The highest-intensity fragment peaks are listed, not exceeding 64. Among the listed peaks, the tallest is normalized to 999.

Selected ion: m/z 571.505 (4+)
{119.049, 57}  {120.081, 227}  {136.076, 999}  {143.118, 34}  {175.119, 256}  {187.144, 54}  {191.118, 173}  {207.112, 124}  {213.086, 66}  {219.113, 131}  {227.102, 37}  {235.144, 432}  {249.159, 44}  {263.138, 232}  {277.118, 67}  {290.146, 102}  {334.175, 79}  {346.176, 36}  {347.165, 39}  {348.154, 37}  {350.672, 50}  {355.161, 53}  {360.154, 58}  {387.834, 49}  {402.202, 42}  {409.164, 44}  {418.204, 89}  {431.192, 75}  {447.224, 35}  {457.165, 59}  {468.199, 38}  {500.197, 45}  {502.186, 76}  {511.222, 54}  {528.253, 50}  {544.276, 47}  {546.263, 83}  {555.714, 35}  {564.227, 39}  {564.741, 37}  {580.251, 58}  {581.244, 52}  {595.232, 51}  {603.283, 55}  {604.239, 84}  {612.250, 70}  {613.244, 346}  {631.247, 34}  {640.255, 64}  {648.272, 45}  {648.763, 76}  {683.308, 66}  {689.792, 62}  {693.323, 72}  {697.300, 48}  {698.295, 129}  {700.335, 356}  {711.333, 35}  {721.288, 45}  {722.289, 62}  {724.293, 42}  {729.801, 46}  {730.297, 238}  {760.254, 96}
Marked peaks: 175.119 [y1 +R]; 290.146 [y2 +D]; 418.204 [y3 +Q]; 546.263 [y4 +Q]; 603.283 [y5 +G]; 700.335 [y6 +P]; 350.672 [y6 2+]; 613.244 [y10 2+]; 648.763 [y11 2+ +A]; 730.297 [y12 2+ +Y]; 263.138 [b2 +YV]; 334.175 [b3 +A]; 711.333 [b6 +FET]; 528.253 [y4-H2O]; 683.308 [y6-NH3]; 555.714 [y9-H2O 2+]; 581.244 [y10-CH4SO 2+]; 604.239 [y10-H2O 2+]; 640.255 [y11-NH3 2+]; 698.295 [y12-CH4SO 2+]; 721.288 [y12-H2O 2+]; 693.323 [b6-H2O]; 235.144 [a2]; 191.118 [int(AF-CO)]; 219.113 [int(AF)]; 277.118 [int(FE)]; 348.154 [int(AFE)]; 447.224 [int(VAFE)]; 120.081 [Imm-F]; 136.076 [Imm-Y]
Best match: YVAFETIYAPEQM(ox)PGQQDR and an aluminium ion in place of three protons (+23.958 Da), position not fixed by the fragments
Assignment confidence: fairly confident
Other contenders: none
Source protein: Protein-methionine-sulfoxide reductase catalytic subunit MsrP (msrP, Q8XB74) | Protein positions: 176-194 | Neutral mass: 2281.991 Da

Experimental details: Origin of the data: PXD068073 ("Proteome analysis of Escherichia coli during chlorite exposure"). Sample: Escherichia coli. Protein cleavage by trypsin. The mass spectrometer was Orbitrap Astral.